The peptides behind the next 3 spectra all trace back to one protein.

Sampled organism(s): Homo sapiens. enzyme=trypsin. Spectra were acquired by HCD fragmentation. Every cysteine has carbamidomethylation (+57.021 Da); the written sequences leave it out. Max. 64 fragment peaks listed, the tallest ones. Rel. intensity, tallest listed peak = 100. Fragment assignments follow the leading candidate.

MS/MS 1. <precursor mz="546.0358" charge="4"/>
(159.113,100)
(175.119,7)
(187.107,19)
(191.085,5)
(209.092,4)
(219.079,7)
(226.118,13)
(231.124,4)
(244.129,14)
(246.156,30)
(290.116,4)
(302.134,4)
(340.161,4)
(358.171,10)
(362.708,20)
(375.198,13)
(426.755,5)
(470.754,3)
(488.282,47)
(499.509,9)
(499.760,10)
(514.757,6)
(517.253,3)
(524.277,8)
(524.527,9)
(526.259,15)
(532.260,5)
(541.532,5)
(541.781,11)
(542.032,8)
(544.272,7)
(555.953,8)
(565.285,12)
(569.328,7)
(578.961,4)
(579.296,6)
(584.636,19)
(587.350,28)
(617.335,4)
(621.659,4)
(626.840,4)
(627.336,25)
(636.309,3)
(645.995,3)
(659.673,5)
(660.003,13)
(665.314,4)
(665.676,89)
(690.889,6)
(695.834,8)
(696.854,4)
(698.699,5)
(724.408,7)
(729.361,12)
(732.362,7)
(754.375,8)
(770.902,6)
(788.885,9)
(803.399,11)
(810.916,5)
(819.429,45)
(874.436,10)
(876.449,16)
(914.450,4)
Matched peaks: [(175.119, "y1"), (246.156, "y2"), (375.198, "y3"), (488.282, "y4"), (587.350, "y5"), (724.408, "y6"), (362.708, "y6^2"), (426.755, "y7^2"), (569.328, "y9^2"), (626.840, "y10^2"), (690.889, "y11^2"), (770.902, "y12^2"), (819.429, "y13^2"), (876.449, "y14^2"), (584.636, "y14^3"), (627.336, "y15^3"), (470.754, "y15^4"), (665.676, "y16^3"), (499.509, "y16^4"), (698.699, "y17^3"), (524.277, "y17^4"), (187.107, "b2"), (302.134, "b3"), (544.272, "b5"), (665.314, "b11^2"), (729.361, "b12^2"), (532.260, "b13^3"), (565.285, "b14^3"), (645.995, "b16^3"), (358.171, "y3-NH3"), (810.916, "y13-NH3^2"), (526.259, "b5-H2O"), (788.885, "b13-H2O^2"), (159.113, "a2"), (541.532, "precursor-H2O^4"), (541.781, "precursor-NH3^4"), (244.129, "int(DK)"), (499.760, "y16^4 isotope"), (524.527, "y17^4 isotope"), (542.032, "precursor-NH3^4 isotope")]
Rank 1: SVDKNPCKDREKHVLEAR, probability 99%

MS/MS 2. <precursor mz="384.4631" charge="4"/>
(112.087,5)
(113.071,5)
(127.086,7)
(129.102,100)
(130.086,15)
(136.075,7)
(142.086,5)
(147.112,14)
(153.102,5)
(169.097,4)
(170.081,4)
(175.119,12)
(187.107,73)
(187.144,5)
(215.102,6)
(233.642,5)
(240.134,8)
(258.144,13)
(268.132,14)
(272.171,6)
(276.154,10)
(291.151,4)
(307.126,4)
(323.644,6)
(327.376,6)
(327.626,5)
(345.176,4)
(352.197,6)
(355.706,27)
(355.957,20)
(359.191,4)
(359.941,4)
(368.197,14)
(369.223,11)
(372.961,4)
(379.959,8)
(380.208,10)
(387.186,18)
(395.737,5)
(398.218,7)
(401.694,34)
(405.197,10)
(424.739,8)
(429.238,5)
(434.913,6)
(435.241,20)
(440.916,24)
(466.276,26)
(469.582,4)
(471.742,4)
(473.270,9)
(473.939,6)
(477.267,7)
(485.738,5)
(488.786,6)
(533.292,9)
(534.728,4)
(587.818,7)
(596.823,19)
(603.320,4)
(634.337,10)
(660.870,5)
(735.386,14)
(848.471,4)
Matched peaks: [(147.112, "y1"), (276.154, "y2"), (405.197, "y3"), (533.292, "y4"), (634.337, "y5"), (735.386, "y6"), (368.197, "y6^2"), (848.471, "y7"), (424.739, "y7^2"), (488.786, "y8^2"), (596.823, "y10^2"), (398.218, "y10^3"), (660.870, "y11^2"), (440.916, "y11^3"), (473.939, "y12^3"), (355.706, "y12^4"), (215.102, "b2"), (129.102, "y1-H2O"), (130.086, "y1-NH3"), (258.144, "y2-H2O"), (387.186, "y3-H2O"), (359.191, "y6-H2O^2"), (587.818, "y10-H2O^2"), (187.107, "a2"), (379.959, "precursor-H2O^4"), (380.208, "precursor-NH3^4"), (345.176, "int(KSE)"), (473.270, "int(KSEK)"), (355.957, "y12^4 isotope")]
Rank 1: DVKSEKLTTKEEK, probability 99%

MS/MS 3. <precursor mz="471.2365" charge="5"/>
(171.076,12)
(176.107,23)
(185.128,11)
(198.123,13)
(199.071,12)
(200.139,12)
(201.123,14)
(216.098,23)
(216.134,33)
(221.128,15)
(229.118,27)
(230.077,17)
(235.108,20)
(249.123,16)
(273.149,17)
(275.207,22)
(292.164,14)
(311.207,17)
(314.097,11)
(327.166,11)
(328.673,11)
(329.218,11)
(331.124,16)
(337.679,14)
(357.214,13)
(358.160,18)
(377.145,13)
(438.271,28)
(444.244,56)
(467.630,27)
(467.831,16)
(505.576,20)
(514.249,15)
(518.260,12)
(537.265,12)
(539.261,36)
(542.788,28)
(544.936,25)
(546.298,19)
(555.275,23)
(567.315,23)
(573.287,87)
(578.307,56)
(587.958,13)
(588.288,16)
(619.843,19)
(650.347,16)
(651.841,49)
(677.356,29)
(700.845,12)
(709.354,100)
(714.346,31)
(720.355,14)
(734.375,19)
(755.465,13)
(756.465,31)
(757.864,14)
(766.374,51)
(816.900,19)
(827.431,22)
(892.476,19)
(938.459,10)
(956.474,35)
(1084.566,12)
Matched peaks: [(275.207, "y2"), (438.271, "y3"), (567.315, "y4"), (714.346, "y5"), (827.431, "y6"), (956.474, "y7"), (1084.566, "y8"), (542.788, "y8^2"), (578.307, "y9^2"), (651.841, "y10^2"), (709.354, "y11^2"), (766.374, "y12^2"), (816.900, "y13^2"), (544.936, "y13^3"), (216.134, "b2"), (329.218, "b3"), (444.244, "b4"), (573.287, "b5"), (720.355, "b6"), (650.347, "y5-CH4SO"), (892.476, "y7-CH4SO"), (938.459, "y7-H2O"), (619.843, "y10-CH4SO^2"), (677.356, "y11-CH4SO^2"), (700.845, "y11-NH3^2"), (734.375, "y12-CH4SO^2"), (757.864, "y12-NH3^2"), (198.123, "b2-H2O"), (311.207, "b3-H2O"), (555.275, "b5-H2O"), (467.630, "precursor-H2O^5"), (467.831, "precursor-NH3^5"), (200.139, "int(AK)"), (201.123, "int(LD-CO)"), (216.098, "int(TN)"), (221.128, "int(FT-CO)"), (229.118, "int(LD)"), (230.077, "int(ND)"), (249.123, "int(FT)"), (292.164, "int(YK)"), (331.124, "int(TND)"), (357.214, "int(KLD)"), (358.160, "int(LDE)"), (377.145, "int(NDF)"), (518.260, "int(KELM(+15.99))")]
Rank 1: SKLDEFTNDFAKELM(+15.99)EYKK, probability 99%

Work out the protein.
E3 ubiquitin-protein ligase RBBP6 (RBBP6, Q7Z6E9).